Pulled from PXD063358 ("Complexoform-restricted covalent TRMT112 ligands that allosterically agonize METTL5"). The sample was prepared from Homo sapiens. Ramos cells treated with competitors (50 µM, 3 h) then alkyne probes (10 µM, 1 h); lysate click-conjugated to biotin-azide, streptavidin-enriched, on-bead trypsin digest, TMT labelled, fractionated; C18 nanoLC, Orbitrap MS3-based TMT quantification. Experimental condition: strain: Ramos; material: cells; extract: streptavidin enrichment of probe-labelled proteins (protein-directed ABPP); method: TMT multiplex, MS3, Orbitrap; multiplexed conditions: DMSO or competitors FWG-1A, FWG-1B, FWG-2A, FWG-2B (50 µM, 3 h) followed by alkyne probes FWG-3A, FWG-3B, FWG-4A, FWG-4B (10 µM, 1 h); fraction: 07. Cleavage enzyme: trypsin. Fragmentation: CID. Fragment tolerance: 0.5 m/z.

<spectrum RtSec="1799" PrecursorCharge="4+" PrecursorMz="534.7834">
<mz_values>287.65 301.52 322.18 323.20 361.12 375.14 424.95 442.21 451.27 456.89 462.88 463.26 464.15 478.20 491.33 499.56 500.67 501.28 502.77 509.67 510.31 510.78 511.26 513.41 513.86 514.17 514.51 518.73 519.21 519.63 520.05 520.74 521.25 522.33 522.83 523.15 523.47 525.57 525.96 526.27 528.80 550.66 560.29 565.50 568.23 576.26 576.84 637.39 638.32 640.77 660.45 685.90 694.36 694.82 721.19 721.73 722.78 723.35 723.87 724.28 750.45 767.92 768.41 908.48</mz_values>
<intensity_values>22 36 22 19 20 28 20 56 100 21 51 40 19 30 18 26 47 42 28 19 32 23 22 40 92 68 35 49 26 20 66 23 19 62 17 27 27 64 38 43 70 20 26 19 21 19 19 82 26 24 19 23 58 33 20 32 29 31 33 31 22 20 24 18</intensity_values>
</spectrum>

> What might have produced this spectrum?
(+304.21)-HC(+57.02)FGTEVHNLDAK(+304.21)
Certainty: confident, 99%

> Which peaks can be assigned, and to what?
b3++ (375.14), b1 (442.21), y1 (451.27), y6++ (501.28), b6++ (518.73), y2 (522.33), y7++ (550.66), b7++ (568.23), y3 (637.39), y3 M+1 (638.32), y10++ (694.82), y4 or b10++ (750.45), y11++ (767.92)

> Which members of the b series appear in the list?
b1, b3, b6 and b7.

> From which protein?
Fanconi anemia group J protein (BRIP1, Q9BX63), residues 174 to 186.

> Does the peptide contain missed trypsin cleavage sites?
It has none.

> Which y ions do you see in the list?
y1, y2, y3, y6, y7, y10 and y11.